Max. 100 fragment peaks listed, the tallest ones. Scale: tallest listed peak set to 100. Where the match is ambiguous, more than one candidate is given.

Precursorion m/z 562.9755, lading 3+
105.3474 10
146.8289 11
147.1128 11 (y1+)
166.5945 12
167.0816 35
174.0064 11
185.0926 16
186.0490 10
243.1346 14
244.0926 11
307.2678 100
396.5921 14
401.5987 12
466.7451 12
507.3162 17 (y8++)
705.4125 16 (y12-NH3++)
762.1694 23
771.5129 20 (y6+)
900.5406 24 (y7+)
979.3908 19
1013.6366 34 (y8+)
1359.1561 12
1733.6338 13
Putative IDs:
  EMQDGILELIRLEK 90%
Intensity explained: 27%
Bonds covered: 4 of 13
Precursor neutral mass: 1685.905 Da
Stretches of unproven order: E1-I6, L9-E13

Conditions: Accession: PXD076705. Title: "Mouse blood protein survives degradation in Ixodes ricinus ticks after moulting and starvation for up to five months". The sample analysed here came from Ixodes ricinus. Pooled ticks were crushed in PBS with protease inhibitor, then reduced, alkylated and cleaned by SP3. Trypsin/Lys-C digest; nano C18 LC with a 66 min gradient; Q Exactive data-dependent acquisition, top 12. The peptides come from proteins digested with trypsin. Instrument: Q Exactive HF, HCD.